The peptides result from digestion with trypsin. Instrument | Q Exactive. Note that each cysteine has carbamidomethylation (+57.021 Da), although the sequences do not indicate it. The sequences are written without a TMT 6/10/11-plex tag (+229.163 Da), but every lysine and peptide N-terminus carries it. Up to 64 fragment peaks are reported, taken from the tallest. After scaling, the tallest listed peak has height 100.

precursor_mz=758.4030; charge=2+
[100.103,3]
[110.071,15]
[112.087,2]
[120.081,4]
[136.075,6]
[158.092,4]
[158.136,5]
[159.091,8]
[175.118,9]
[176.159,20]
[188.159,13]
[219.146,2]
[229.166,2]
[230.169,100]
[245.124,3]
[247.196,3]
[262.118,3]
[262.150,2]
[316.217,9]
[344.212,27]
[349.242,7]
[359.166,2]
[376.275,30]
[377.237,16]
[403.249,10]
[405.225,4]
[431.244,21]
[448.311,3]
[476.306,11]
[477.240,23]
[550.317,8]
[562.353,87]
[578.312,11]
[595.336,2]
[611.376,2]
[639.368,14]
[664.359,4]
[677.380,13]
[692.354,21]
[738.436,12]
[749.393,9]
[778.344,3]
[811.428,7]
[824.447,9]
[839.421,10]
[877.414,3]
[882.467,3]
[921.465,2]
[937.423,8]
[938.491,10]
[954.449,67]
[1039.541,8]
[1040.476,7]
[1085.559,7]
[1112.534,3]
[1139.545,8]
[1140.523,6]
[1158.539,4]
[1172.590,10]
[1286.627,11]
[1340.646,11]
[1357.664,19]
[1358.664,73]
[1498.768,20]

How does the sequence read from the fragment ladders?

Charge 2+ and m/z 758.4030 put the neutral mass of the precursor at 1514.791 Da.

From a start of water plus a proton (19.018), the y ions read from the C-terminal end:
y1 376.275: +357.257 = K(+229.16)
y2 562.353: +186.078 = W
y3 677.380: +115.027 = D
y4 824.447: +147.067 = F
y5 938.491: +114.044 = N
y6 1085.559: +147.068 = F
y7 1172.590: +87.031 = S
Step from the last y ion to MH+: 343.21 = N with the terminal +229.16

b series, read from the N-terminus, starting from a proton (1.007):
b1 344.212: +343.205 = N with the terminal +229.16
b2 431.244: +87.032 = S
b3 578.312: +147.068 = F
b4 692.354: +114.042 = N
b5 839.421: +147.067 = F
b6 954.449: +115.028 = D
b7 1140.523: +186.074 = W
Interval from the last b ion to the full peptide (MH+ less H2O): 357.27 = K(+229.16)

The spectrum is assigned to NSFNFDWK, calculated mass 1514.792 Da.

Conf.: 99%
Labelled peaks: imm(F) = 120.081, imm(W) = 159.091, whole tag = 230.169, int FN = 262.118, a1 = 316.217, b1 = 344.212, y1 = 376.275, a2 = 403.249, b2 = 431.244, a3 = 550.317, y2 = 562.353, b3 = 578.312, a4 = 664.359, y3 = 677.380, b4 = 692.354, precursor-H2O 2+ = 749.393, a5 = 811.428, y4 = 824.447, b5 = 839.421, y5-NH3 = 921.465, b6-NH3 = 937.423, y5 = 938.491, b6 = 954.449, y6 = 1085.559, a7 = 1112.534, b7 = 1140.523, y7 = 1172.590